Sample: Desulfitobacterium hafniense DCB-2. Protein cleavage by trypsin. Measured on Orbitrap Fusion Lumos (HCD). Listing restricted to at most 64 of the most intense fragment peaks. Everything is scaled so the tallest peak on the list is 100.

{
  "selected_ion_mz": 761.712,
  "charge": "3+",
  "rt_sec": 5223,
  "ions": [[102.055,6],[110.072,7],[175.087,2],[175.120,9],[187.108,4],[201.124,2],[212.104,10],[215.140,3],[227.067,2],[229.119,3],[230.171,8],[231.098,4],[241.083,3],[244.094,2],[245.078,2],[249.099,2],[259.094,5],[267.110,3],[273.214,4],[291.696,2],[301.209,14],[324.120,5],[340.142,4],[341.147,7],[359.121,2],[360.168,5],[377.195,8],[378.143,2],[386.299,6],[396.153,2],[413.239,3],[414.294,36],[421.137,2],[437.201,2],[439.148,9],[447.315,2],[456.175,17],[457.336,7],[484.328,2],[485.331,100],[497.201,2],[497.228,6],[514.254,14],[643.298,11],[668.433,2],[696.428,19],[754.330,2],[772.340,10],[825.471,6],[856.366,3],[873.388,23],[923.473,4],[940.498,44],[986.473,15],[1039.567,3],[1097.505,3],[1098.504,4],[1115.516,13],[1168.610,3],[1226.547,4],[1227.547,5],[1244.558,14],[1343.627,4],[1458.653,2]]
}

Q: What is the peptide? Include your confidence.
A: (+229.16)-ALAPNEDVEELTEEHW(+15.99)R, 90%

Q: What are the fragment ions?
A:
485.331  b3
940.498  b7
414.294  b2
873.388  y6
696.428  b5
456.175  internal-PNED
986.473  y7
514.254  y3
301.209  b1
1244.558  y9
1115.516  y8
643.298  y4
212.104  internal-PN
772.340  y5
175.120  y1
230.171  cleaved tag
377.195  y2
341.147  internal-PNE
457.336  a3
110.072  Imm-H
497.228  y3-17
386.299  a2
825.471  b6
102.055  Imm-E
259.094  internal-EE
1227.547  y9-18 iso1
360.168  y2-17
1226.547  y9-18
923.473  b7-17
273.214  a1
340.142  internal-HW(+15.99)
231.098  internal-TE
1343.627  y10
1098.504  y8-18 iso1
1039.567  b8
1097.505  y8-18
215.140  internal-LT
1168.610  b9
241.083  internal-EE-18
267.110  internal-EH
856.366  y6-17
229.119  internal-VE
497.201  internal-TEEH
668.433  a5
227.067  internal-ED-18
245.078  internal-ED
359.121  internal-NED
754.330  y5-18
378.143  internal-EEH-18
1458.653  y11
437.201  y6^2
201.124  internal-VE-28
249.099  internal-EH-18
244.094  internal-NE
396.153  internal-EEH

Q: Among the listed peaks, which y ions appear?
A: y1, y2, y3, y4, y5, y6, y7, y8, y9, y10 and y11.